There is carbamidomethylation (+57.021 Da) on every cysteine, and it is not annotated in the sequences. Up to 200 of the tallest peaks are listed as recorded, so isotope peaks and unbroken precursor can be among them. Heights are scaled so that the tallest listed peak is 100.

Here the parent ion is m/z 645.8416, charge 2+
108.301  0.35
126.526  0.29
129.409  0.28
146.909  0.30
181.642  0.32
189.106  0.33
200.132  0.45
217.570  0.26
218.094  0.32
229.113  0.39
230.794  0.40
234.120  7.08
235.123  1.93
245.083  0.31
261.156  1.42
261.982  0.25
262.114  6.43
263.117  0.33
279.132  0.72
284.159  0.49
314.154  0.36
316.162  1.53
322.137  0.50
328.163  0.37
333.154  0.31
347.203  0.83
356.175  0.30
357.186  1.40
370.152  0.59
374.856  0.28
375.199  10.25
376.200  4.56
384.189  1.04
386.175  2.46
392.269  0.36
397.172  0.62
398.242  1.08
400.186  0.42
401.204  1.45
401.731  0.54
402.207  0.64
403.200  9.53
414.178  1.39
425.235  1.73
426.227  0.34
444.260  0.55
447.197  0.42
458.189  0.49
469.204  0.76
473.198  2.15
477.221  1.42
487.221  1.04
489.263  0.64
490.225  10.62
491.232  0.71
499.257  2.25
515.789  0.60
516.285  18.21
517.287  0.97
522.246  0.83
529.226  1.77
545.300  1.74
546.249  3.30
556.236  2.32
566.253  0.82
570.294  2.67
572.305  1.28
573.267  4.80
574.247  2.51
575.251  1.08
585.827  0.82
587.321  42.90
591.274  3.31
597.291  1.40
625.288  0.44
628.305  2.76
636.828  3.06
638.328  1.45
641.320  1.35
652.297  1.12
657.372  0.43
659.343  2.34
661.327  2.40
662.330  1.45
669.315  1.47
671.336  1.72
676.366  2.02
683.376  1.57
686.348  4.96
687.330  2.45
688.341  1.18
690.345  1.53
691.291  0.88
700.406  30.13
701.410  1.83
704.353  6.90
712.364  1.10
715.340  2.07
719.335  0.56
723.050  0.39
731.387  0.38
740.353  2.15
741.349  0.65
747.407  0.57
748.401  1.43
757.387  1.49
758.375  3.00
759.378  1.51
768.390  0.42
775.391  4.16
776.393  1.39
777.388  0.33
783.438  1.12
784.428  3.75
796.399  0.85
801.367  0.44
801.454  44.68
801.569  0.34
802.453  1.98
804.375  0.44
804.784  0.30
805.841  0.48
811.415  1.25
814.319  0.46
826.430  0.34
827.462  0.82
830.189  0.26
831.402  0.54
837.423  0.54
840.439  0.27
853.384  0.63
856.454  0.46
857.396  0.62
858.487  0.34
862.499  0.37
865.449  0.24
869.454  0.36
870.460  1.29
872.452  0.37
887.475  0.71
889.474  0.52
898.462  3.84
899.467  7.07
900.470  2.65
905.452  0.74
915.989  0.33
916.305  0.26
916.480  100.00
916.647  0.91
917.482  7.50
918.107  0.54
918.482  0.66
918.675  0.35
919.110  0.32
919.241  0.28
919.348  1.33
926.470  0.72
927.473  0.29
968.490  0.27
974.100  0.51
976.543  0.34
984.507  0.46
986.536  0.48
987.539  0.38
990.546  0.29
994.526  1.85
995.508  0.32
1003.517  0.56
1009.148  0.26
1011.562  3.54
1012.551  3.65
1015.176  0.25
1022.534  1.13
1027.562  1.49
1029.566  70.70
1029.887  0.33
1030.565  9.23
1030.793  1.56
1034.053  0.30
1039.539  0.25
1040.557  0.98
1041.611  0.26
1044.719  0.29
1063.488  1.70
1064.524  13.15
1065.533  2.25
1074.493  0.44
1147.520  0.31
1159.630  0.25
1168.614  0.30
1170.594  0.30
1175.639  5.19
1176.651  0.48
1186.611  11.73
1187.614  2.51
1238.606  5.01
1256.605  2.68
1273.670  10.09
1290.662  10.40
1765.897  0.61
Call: NFLDTLALNNR - secure, 99%
PTMs: none
Formula: C56H91N17O18
Cleavages seen: 7 of 10
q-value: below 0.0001
From protein: ATP synthase subunit 5, mitochondrial (PDIGIT_LOCUS12720, A0A9W4XPI7)
Protein positions: 124-134
Protein's organism: Periconia digitata
Observed mass: 1289.669 Da
Order not fixed by the main ion series: N1-F2, N9-R11
Peaks accounted for: {"234.120": "a2", "235.123": "a2 isotope", "261.156": "internal FL", "262.114": "b2", "263.117": "b2 isotope", "347.203": "a3", "357.186": "b3-H2O", "375.199": "b3", "376.200": "b3 isotope", "386.175": "y3-NH3", "403.200": "y3", "473.198": "b4-NH3", "490.225": "b4", "491.232": "b4 isotope", "499.257": "y4-NH3", "516.285": "y4", "517.287": "y4 isotope", "570.294": "y5-NH3", "573.267": "b5-H2O", "574.247": "b5-NH3", "575.251": "b5-NH3 isotope", "587.321": "y5", "591.274": "b5", "636.828": "precursor-H2O^2", "683.376": "y6-NH3", "686.348": "b6-H2O", "687.330": "b6-NH3", "700.406": "y6", "701.410": "y6 isotope", "704.353": "b6", "757.387": "b7-H2O", "758.375": "b7-NH3", "759.378": "b7-NH3 isotope", "775.391": "b7", "776.393": "b7 isotope", "783.438": "y7-H2O", "784.428": "y7-NH3", "801.454": "y7", "802.453": "y7 isotope", "870.460": "b8-H2O", "898.462": "y8-H2O", "899.467": "y8-NH3", "900.470": "y8-NH3 isotope", "916.480": "y8", "917.482": "y8 isotope", "918.482": "y8 2nd isotope", "984.507": "b9-H2O", "1011.562": "y9-H2O", "1012.551": "y9-NH3", "1029.566": "y9", "1030.565": "y9 isotope", "1290.662": "precursor"}

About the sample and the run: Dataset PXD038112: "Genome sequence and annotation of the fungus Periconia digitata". The sample was obtained from Periconia digitata. Sample conditions: strain: Y3 (CNCM I-4278); material: mycelium. Digestion: trypsin. The instrument used was timsTOF Pro.